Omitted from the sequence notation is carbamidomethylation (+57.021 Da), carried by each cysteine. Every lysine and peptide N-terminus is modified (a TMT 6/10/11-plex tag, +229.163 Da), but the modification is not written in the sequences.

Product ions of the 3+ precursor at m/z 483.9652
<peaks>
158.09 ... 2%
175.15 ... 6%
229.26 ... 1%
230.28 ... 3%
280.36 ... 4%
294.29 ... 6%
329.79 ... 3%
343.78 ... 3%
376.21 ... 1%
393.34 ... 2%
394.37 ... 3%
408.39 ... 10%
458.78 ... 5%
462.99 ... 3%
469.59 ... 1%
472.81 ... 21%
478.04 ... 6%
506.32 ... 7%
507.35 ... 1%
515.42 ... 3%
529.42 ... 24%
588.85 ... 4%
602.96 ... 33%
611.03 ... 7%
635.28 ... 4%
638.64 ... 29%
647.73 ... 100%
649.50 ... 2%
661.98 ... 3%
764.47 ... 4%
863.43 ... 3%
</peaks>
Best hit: KVEEIFAR
Confidence: 99%
Lower-ranked matches: none close
Formula: C61[13C]8H114N14[15N]2O17; Calculated monoisotopic mass: 1448.8757 Da; Mass error: -1.3 ppm; Share of listed intensity explained: 52%; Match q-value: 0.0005; Source protein: Ankyrin repeat protein (PAPYR_10338, A0ABQ8U654); Position in protein: 170-177; Measured neutral mass: 1448.874 Da; Residues the ladder does not order: none
Assignments: [(175.15, "y1"), (294.29, "b1++"), (343.78, "b2++"), (408.39, "b3++"), (472.81, "b4++"), (478.04, "prec-H2O+++"), (506.32, "y4"), (507.35, "y4 M+1"), (529.42, "b5++"), (602.96, "b6++"), (635.28, "y5"), (638.64, "b7++"), (764.47, "y6"), (863.43, "y7")]

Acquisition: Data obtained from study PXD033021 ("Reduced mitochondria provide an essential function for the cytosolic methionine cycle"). This one is from Paratrimastix pyriformis. The sample: material: cells; tmt channels: differential centrifugation subcellular fractions (LOPIT). Digested with trypsin. MS2 spectra: CID, acquired on Orbitrap Fusion. Fragment tolerance: 0.5 m/z.